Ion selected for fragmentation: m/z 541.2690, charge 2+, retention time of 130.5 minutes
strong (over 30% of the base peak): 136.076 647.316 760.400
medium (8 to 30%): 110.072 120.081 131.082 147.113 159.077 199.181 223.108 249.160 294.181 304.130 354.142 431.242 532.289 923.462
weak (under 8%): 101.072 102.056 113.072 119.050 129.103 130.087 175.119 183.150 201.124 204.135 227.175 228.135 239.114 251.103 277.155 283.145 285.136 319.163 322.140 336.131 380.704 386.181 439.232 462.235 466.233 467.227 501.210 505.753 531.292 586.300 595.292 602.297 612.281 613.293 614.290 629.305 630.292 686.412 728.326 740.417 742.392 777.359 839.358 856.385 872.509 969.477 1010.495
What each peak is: imm H (110.07), imm F (120.08), y1-H2O+ (129.10), y1-NH3+ (130.09), a2+ (131.08), imm Y (136.08), y1+ (147.11), b2+ (159.08), SY-CO internal (223.11), TH internal (239.11), SY internal (251.10), y2-NH3+ (277.16), HF internal (285.14), y2+ (294.18), b3-H2O+ (304.13), b3+ (322.14), DTH-H2O internal (336.13), DTH internal (354.14), y6++ (380.70), THF internal (386.18), y3+ (431.24), y7++ (462.24), IDTH internal (467.23), DTHF internal (501.21), y8++ (505.75), y4+ (532.29), y5-H2O+ (629.31), y5-NH3+ (630.29), y5+ (647.32), y6-H2O+ (742.39), y6+ (760.40), y7+ (923.46), y8+ (1010.50)
First choice: ASYIDTHFK (0.99)
Formula: C50H72N12O15
Precursor error: -0.5 ppm
Explained intensity: 80%
Backbone bonds with an ion: 8 of 8
Observed mass: 1080.523 Da
Peptide ends: one end was not made by the enzyme

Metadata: The sample: organism: Gallus gallus; fraction: high-pH fraction 7. The protein sample was treated with trypsin for digestion. Mass spectrometer: Q Exactive. Fragmentation method: HCD.